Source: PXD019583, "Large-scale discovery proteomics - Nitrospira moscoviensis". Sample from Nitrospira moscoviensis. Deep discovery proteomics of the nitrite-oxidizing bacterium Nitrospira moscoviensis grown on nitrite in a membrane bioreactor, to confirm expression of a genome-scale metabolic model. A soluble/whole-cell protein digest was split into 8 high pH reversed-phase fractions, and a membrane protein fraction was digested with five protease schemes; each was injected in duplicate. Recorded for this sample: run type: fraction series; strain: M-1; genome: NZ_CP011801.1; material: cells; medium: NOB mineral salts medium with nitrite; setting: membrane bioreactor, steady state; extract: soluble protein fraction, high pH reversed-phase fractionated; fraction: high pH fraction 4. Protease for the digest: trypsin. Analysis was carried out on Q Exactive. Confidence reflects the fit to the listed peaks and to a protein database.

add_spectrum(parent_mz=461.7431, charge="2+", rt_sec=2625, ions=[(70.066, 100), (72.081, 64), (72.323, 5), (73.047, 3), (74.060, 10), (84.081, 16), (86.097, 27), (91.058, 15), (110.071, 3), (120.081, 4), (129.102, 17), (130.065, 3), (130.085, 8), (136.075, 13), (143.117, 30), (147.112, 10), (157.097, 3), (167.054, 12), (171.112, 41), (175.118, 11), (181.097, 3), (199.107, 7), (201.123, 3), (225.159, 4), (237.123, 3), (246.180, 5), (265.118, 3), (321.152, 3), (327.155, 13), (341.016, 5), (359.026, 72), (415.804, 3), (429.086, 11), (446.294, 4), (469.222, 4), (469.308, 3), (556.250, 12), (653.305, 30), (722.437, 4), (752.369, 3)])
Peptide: GIVPSMYR - firm
Mods: none; Formula: C41H67N11O11S; Calculated monoisotopic mass: 921.4742 Da; Precursor mass error: -2.8 ppm; Intensity explained: 59%; Bond coverage: 5 of 7; Source protein: Putative Sulfite reductase, contains SirA-like domain (NITMOv2_0334, A0A0K2G838); Neutral mass: 921.472 Da; Order not shown by the fragments: G1-I2, M6-Y7
Labelled peaks: y1 = 175.118; y3 = 469.222; y4 = 556.250; y5 = 653.305; y5++ = 327.155; y6 = 752.369; b2 = 171.112; y2-NH3 = 321.152; a2 = 143.117; imm(P) = 70.066; imm(V) = 72.081; imm(L/I) = 86.097; imm(Y) = 136.075